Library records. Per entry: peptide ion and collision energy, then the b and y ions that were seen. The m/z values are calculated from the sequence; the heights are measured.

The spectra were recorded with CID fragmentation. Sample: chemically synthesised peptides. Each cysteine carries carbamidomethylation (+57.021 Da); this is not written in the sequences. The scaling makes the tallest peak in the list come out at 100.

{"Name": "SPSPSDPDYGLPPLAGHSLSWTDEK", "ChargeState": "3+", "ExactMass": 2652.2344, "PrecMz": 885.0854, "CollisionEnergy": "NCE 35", "mass_to_charge": [272.124,276.155,369.177,383.174,391.182,456.209,483.232,492.230,551.762,571.236,580.273,668.289,672.333,678.309,765.341,769.386,783.316,844.899,854.439,878.425,935.970,946.379,965.457,988.473,993.484,1003.400,1042.010,1081.513,1099.524,1102.516,1116.484,1143.040,1159.538,1189.550,1191.566,1213.537,1230.575,1235.082,1254.072,1283.608,1310.590,1343.659,1423.674,1440.712,1494.711,1537.765,1551.733,1688.792,1707.870,1870.933], "RelativeIntensity": [2,5,4,2,2,3,2,2,8,20,4,4,5,5,9,88,10,16,19,3,17,9,14,6,4,8,100,4,9,8,21,9,11,32,54,6,7,19,6,2,1,3,1,4,2,13,1,1,1,1], "label": ["b3","y2","b4","y6²⁺","y3","b5","y8²⁺","y4","y9²⁺","b6","y10²⁺","b7","y12²⁺","y5","y6","y14²⁺","b8","b17²⁺","y16²⁺","y7","y17²⁺","b9","y8","b20²⁺","y18²⁺","b10","y19²⁺","b21²⁺","y20²⁺","y9","b11","y21²⁺","y10","b23²⁺","y22²⁺","b12","y11","y23²⁺","b24²⁺","y24²⁺","b13","y12","b14","y13","b15","y14","b16","b17","y16","y17"]}

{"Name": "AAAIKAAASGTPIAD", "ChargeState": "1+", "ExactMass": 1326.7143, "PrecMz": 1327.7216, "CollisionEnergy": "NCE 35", "mass_to_charge": [415.219,455.298,516.266,526.335,597.372,660.320,668.409,731.357,755.441,802.394,812.462,873.431,913.510,1001.526,1010.563,1114.610,1123.647,1185.647,1194.684,1256.684], "RelativeIntensity": [4,4,2,13,18,2,24,2,23,3,10,6,100,16,2,6,38,7,72,1], "label": ["y4","b5","y5","b6","b7","y7","b8","y8","b9","y9","b10","y10","b11","y11","b12","y12","b13","y13","b14","y14"]}

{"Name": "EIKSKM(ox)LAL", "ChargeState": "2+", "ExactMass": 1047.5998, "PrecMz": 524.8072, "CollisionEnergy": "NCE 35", "mass_to_charge": [203.139,243.134,296.180,316.223,339.696,367.199,371.229,403.744,423.741,458.261,459.260,460.286,463.258,586.356,591.353,678.385,733.391,806.480,846.475,917.512,919.565], "RelativeIntensity": [12,7,1,4,1,1,9,64,3,4,50,100,8,6,10,55,3,31,5,4,1], "label": ["y2","b2","y5²⁺","y3","y6²⁺","b6²⁺","b3","y7²⁺","b7²⁺","b4","b8²⁺","y8²⁺","y4","b5","y5","y6","b6","y7","b7","b8","y8"]}

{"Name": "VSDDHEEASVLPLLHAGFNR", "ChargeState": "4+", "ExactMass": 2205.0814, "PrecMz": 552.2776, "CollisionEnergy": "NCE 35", "mass_to_charge": [175.119,187.108,234.454,247.130,272.149,282.648,289.162,302.135,309.843,342.135,342.194,351.178,379.889,406.656,407.720,417.162,436.230,441.923,442.175,464.262,465.602,485.691,493.252,508.616,535.225,548.274,564.289,569.330,591.767,597.316,618.864,635.659,639.983,640.294,662.380,683.263,697.899,701.348,703.012,753.378,762.420,812.306,814.432,826.941,857.426,883.343,927.516,959.471,970.375,1016.492,1024.569,1069.443,1137.653,1182.527,1392.664], "RelativeIntensity": [1,3,1,1,1,1,1,1,1,18,18,3,13,5,3,1,1,8,8,4,2,6,4,2,18,1,4,79,21,4,27,8,1,1,31,1,22,6,100,1,3,3,2,1,1,6,1,1,7,1,1,9,1,1,1], "label": ["y1","b2","y6³⁺","y4²⁺","y7³⁺","y5²⁺","y2","b3","y8³⁺","b6²⁺","y9³⁺","y6²⁺","y10³⁺","b7²⁺","y7²⁺","b4","y3","y12³⁺","b8²⁺","y8²⁺","y13³⁺","b9²⁺","y4","y14³⁺","b10²⁺","b15³⁺","y5","y10²⁺","b11²⁺","y16³⁺","y11²⁺","y17³⁺","b18³⁺","b12²⁺","y12²⁺","b6","y13²⁺","y6","y19³⁺","b14²⁺","y14²⁺","b7","y7","y15²⁺","b16²⁺","b8","y8","b18²⁺","b9","b19²⁺","y9","b10","y10","b11","b13"]}

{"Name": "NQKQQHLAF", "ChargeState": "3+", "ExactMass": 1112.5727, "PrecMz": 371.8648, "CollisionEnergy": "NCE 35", "mass_to_charge": [166.086,186.106,237.123,243.109,244.137,250.135,308.166,314.164,350.207,371.204,372.195,382.694,436.243,439.236,474.754,487.266,499.262,500.272,615.325,627.321,743.383,764.380,871.478], "RelativeIntensity": [35,1,5,8,1,1,1,2,2,1,1,2,22,9,100,2,1,11,1,1,1,1,1], "label": ["y1","b3²⁺","y2","b2","y4²⁺","b4²⁺","y5²⁺","b5²⁺","y3","b3","y6²⁺","b6²⁺","y7²⁺","b7²⁺","b8²⁺","y4","b4","y8²⁺","y5","b5","y6","b6","y7"]}

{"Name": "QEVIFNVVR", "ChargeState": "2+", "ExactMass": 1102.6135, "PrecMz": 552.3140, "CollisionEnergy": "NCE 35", "mass_to_charge": [175.119,244.153,258.108,274.187,357.177,373.256,374.229,423.763,470.261,487.299,488.285,617.329,634.367,731.372,747.451,830.441,846.520,929.509,975.562], "RelativeIntensity": [6,1,7,15,8,10,4,4,6,36,5,4,100,1,29,1,18,1,1], "label": ["y1","y4²⁺","b2","y2","b3","y3","y6²⁺","y7²⁺","b4","y4","y8²⁺","b5","y5","b6","y6","b7","y7","b8","y8"]}

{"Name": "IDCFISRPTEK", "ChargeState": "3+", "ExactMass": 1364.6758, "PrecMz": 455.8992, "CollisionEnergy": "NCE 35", "mass_to_charge": [138.581,147.113,189.105,229.118,276.155,315.682,359.198,377.203,389.149,415.740,446.721,474.256,489.274,495.247,536.217,545.771,610.292,630.357,649.301,717.389,736.333,830.473,892.435,977.541,989.487,1090.535], "RelativeIntensity": [4,6,1,100,6,9,65,1,35,95,29,26,98,1,11,2,21,3,7,12,1,7,4,3,1,1], "label": ["y2²⁺","y1","y3²⁺","b2","y2","y5²⁺","y6²⁺","y3","b3","y7²⁺","b7²⁺","y4","y8²⁺","b8²⁺","b4","b9²⁺","b10²⁺","y5","b5","y6","b6","y7","b7","y8","b8","b9"]}

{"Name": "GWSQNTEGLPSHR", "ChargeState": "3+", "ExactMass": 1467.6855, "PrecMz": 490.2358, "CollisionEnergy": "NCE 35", "mass_to_charge": [175.119,200.109,244.108,248.635,305.177,312.178,331.140,333.688,398.209,399.210,448.733,459.199,496.263,505.754,569.784,573.242,609.347,613.300,647.794,666.368,674.289,706.339,795.411,803.332,860.353,896.458,973.437,1010.501], "RelativeIntensity": [1,1,23,7,1,2,2,1,1,1,2,2,10,6,9,1,1,100,1,2,1,1,1,1,1,1,1,1], "label": ["y1","y3²⁺","b2","y4²⁺","y5²⁺","y2","b3","y6²⁺","y7²⁺","y3","y8²⁺","b4","y4","y9²⁺","y10²⁺","b5","y5","y11²⁺","b12²⁺","y6","b6","y12²⁺","y7","b7","b8","y8","b9","y9"]}

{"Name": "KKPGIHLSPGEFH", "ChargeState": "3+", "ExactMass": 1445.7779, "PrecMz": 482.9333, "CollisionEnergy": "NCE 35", "mass_to_charge": [152.076,156.077,206.139,245.108,257.197,293.635,303.145,331.211,337.151,354.250,387.753,393.693,411.271,431.269,462.222,489.209,508.306,524.355,547.275,572.827,586.262,595.801,646.362,659.849,661.414,673.294,774.498,786.378,861.531,923.437,958.583,1015.605,1036.521,1093.542,1144.647,1190.595], "RelativeIntensity": [1,11,1,1,6,9,21,9,2,1,32,1,1,39,14,3,2,3,3,24,49,100,41,63,5,31,1,12,2,2,1,1,3,1,1,1], "label": ["y2²⁺","y1","b4²⁺","y4²⁺","b2","y5²⁺","y2","b6²⁺","y6²⁺","b3","b7²⁺","y7²⁺","b4","b8²⁺","y8²⁺","y4","b10²⁺","b5","y10²⁺","b11²⁺","y5","y11²⁺","b12²⁺","y12²⁺","b6","y6","b7","y7","b8","y8","b9","b10","y9","y10","b11","y11"]}